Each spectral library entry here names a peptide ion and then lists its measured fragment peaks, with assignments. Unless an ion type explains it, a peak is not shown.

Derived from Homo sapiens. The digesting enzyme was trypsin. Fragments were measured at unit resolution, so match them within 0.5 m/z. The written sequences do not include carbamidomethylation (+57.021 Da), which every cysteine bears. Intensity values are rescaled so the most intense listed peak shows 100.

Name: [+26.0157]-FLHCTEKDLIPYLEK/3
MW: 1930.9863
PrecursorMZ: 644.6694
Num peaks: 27
259.20 12 a2 or y2-NH3
287.20 11 b2
325.36 7 y5 2+
389.35 6 y3
424.35 7 b3
472.23 13 b7 2+
529.46 70 b8 2+
549.53 18 y13 3+
586.03 77 b9 2+
624.45 22 y10 2+
633.44 37 b10-H2O 2+
690.99 11 b11 2+
744.59 8 y6-H2O
754.84 12 y12 2+
762.57 29 y6
814.51 35 b6
815.47 14 b6 isotope
823.41 100 y13 2+
875.50 13 y7
879.93 8 y14 2+
893.55 14 b14 2+
942.48 6 b7
990.57 24 y8
991.74 10 y8 isotope
1057.58 9 b8
1170.74 5 b9
1283.73 27 b10
Est. probability: 0.85

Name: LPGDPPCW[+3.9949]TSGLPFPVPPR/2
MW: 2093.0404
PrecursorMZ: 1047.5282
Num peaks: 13
369.29 4 y3
809.40 11 y7
810.48 4 y7 isotope
856.66 100 y15 2+
979.62 3 y9
991.17 7 y18 2+
1028.35 3 b9
1066.57 3 y10
1285.44 4 b12
1286.41 3 b12 isotope
1517.71 3 y13
1725.68 3 b16
1726.53 3 b16 isotope
Est. probability: 0.90